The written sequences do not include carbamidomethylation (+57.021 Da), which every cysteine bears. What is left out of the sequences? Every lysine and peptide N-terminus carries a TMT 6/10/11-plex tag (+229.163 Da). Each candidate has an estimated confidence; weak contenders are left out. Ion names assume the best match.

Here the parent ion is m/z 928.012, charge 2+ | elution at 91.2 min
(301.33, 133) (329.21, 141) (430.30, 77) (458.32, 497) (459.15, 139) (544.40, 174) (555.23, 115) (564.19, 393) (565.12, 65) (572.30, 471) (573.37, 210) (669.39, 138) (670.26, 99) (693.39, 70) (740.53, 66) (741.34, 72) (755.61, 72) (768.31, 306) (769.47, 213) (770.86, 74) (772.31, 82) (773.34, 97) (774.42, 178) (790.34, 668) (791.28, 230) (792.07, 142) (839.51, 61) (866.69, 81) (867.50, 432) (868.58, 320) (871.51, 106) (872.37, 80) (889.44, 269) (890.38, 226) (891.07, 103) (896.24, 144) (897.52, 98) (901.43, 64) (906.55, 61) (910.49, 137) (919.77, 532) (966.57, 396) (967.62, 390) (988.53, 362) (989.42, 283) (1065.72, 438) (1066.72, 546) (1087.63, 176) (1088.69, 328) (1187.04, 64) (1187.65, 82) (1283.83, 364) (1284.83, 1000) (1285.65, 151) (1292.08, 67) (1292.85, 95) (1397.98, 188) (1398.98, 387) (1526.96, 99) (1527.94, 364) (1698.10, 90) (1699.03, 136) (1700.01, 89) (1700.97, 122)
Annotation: 564.19 [y6], 693.39 [y7], 790.34 [y8], 889.44 [y9], 988.53 [y10], 1087.63 [y11], 1283.83 [y13], 1526.96 [y15], 329.21 [b1], 458.32 [b2], 572.30 [b3], 669.39 [b4], 768.31 [b5], 867.50 [b6], 966.57 [b7], 1065.72 [b8], 772.31 [y8-H2O], 773.34 [y8-NH3], 871.51 [y9-H2O], 555.23 [b3-NH3], 301.33 [a1], 430.30 [a2], 740.53 [a5], 839.51 [a6], 544.40 [a3 or y11 2+], 459.15 [b2 13C], 565.12 [y6 13C], 573.37 [b3 13C], 791.28 [y8 13C], 989.42 [y10 13C]
Candidate peptides:
1. VENPVVVVPEGSTSGR - 99%
Modified residues: only the fixed ones
Calculated monoisotopic mass: 1854.0050 Da
Intensity explained: 51%
Bond coverage: 10 of 15
Species: Paratrimastix pyriformis
Observed mass: 1854.009 Da

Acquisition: organism=Paratrimastix pyriformis. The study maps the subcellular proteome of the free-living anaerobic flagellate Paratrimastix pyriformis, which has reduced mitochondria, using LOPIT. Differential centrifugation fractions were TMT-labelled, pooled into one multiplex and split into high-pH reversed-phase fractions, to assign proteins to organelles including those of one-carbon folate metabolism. Experimental condition: material: cells; tmt channels: differential centrifugation subcellular fractions (LOPIT). The digest was prepared with trypsin. The fragmentation method was CID, and the measurements were made on Orbitrap Fusion. Fragment m/z values are accurate only to about 0.5.